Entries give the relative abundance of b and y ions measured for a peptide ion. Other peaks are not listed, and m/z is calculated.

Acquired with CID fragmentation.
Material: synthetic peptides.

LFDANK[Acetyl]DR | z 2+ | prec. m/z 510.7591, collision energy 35
175.119 3 y1
261.160 21 b2
290.146 10 y2
376.187 13 b3
380.683 2 y6++
447.224 6 b4
454.217 12 y7++
460.251 8 y3
561.267 3 b5
574.294 19 y4
645.331 19 y5
731.372 3 b6
760.358 100 y6
846.399 3 b7
907.427 6 y7

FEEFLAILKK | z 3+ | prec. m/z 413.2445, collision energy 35
147.113 4 y1
194.650 15 y3++
251.192 6 y4++
275.208 2 y2
277.118 27 b2
286.710 10 y5++
343.252 2 y6++
388.292 19 y3
406.161 3 b3
481.308 100 y8++
501.376 15 y4
545.829 44 y9++
553.229 15 b4
572.413 19 y5
666.313 7 b5
685.497 3 y6
737.350 6 b6
850.435 2 b7

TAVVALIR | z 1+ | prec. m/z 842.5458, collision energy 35
272.160 18 b3
288.203 4 y2
371.229 13 b4
401.287 13 y3
442.266 77 b5
472.324 29 y4
555.350 100 b6
571.393 18 y5
668.434 26 b7
670.461 4 y6
741.498 18 y7

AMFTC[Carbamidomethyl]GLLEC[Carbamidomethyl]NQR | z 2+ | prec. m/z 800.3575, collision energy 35
303.178 5 y2
350.153 3 b3
417.220 24 y3
451.201 7 b4
575.261 9 y9++
577.251 69 y4
611.232 7 b5
625.784 12 y10++
668.253 4 b6
699.319 61 y11++
706.294 100 y5
764.839 15 y12++
781.337 28 b7
819.378 75 y6
894.421 32 b8
932.462 12 y7
989.483 44 y8
1023.464 28 b9
1149.514 27 y9
1183.495 8 b10
1250.562 13 y10
1297.537 4 b11
1397.630 4 y11
1425.596 5 b12

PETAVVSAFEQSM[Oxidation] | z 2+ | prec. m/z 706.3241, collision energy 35
253.085 5 y2
328.150 3 b3
381.144 5 y3
399.187 5 b4
498.256 25 b5
510.186 21 y4
597.324 84 b6
657.255 53 y5
684.356 20 b7
728.292 19 y6
755.393 37 b8
815.324 100 y7
902.462 32 b9
914.392 36 y8
1013.461 7 y9
1031.504 9 b10
1084.498 1 y10
1159.563 8 b11
1246.595 5 b12

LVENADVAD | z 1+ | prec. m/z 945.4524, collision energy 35
456.245 2 b4
527.282 8 b5
604.257 6 y6
642.309 24 b6
733.300 8 y7
741.378 100 b7
812.415 77 b8

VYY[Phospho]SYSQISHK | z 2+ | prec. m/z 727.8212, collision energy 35
263.139 13 b2
284.172 5 y2
371.204 39 y3
431.725 2 y7++
475.241 2 y8++
484.288 30 y4
506.169 70 b3
593.201 20 b4
596.755 100 y9++
612.346 27 y5
654.768 6 b10++
678.287 92 y10++
699.378 70 y6
756.264 8 b5
843.296 5 b6
862.442 32 y7
949.474 85 y8
971.355 11 b7
1084.439 24 b8
1171.471 3 b9
1192.503 79 y9
1308.530 11 b10
1355.567 3 y10

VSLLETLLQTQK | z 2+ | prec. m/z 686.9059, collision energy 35
275.171 7 y2
300.192 7 b3
376.219 83 y3
413.276 17 b4
504.278 100 y4
542.318 21 b5
593.856 17 y10++
617.362 95 y5
637.372 2 y11++
643.366 14 b6
730.446 31 y6
756.450 38 b7
831.493 71 y7
869.534 55 b8
960.536 71 y8
997.593 57 b9
1073.620 24 y9
1098.641 12 b10
1186.704 5 y10
1226.699 14 b11

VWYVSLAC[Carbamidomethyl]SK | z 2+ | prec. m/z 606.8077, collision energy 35
234.145 2 y2
286.155 38 b2
394.175 17 y3
449.218 24 b3
464.234 5 y8++
465.213 24 y4
548.287 19 b4
557.273 6 y9++
578.297 15 y5
635.319 16 b5
665.329 45 y6
748.403 16 b6
764.397 32 y7
819.440 10 b7
927.460 100 y8
979.471 3 b8
1066.503 3 b9
1113.540 2 y9

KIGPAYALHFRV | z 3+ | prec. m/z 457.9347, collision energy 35
242.186 2 b2
274.187 2 y2
279.661 11 y4++
336.203 4 y5++
371.722 3 y6++
421.256 15 y3
467.298 2 b5
476.274 4 b9++
537.298 8 y9++
558.315 20 y4
565.809 100 y10++
622.351 74 y11++
627.859 7 b11++
630.361 3 b6
671.399 6 y5
701.398 5 b7
742.436 5 y6
814.482 3 b8
905.499 2 y7

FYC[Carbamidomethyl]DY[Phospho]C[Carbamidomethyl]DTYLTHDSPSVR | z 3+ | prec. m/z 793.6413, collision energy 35
311.139 7 b2
399.199 6 y7++
449.723 4 y8++
458.272 6 y4
471.170 9 b3
506.265 10 y9++
545.304 19 y5
586.197 6 b4
587.796 6 y10++
638.320 16 y11++
660.331 9 y6
695.833 9 y12++
775.849 21 y13++
797.390 3 y7
829.226 3 b5
860.296 1 b12++
897.364 40 y14++
898.438 15 y8
917.810 4 b13++
954.877 70 y15++
961.326 1 b14++
989.257 3 b6
1011.522 6 y9
1034.892 100 y16++
1104.284 4 b7
1116.424 6 y17++
1174.585 3 y10
1205.332 1 b8
1275.633 3 y11
1368.395 3 b9

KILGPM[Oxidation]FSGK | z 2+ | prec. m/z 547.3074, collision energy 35
204.134 2 y2
242.186 10 b2
291.166 3 y3
341.665 1 y6++
355.270 11 b3
412.292 5 b4
426.718 6 y8++
438.235 4 y4
445.744 2 b8++
474.255 2 b9++
483.260 6 y9++
509.345 2 b5
656.380 2 b6
682.323 15 y6
739.344 50 y7
803.448 3 b7
852.428 100 y8
890.480 3 b8
947.502 6 b9
965.512 46 y9

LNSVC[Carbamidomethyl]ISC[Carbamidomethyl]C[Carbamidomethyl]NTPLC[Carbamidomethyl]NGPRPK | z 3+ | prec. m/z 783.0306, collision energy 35
228.134 1 b2
315.166 2 b3
414.235 2 b4
519.779 5 y9++
570.303 1 y10++
687.349 2 b6
707.340 9 y12++
774.381 1 b7
787.355 1 y13++
830.871 47 y14++
887.413 26 y15++
967.429 100 y16++
1016.963 26 y17++
1038.551 2 y9
1052.463 3 b18++
1060.479 67 y18++
1117.500 3 y19++

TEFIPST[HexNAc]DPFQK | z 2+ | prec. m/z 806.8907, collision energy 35
231.098 3 b2
378.166 35 b3
491.250 37 b4
519.293 6 y4
561.769 5 y8++
588.303 1 b5
618.311 3 y9++
634.320 2 y5
691.846 5 y10++
1025.479 1 y7
1094.489 1 b8
1122.531 100 y8
1235.615 5 y9
1382.684 1 y10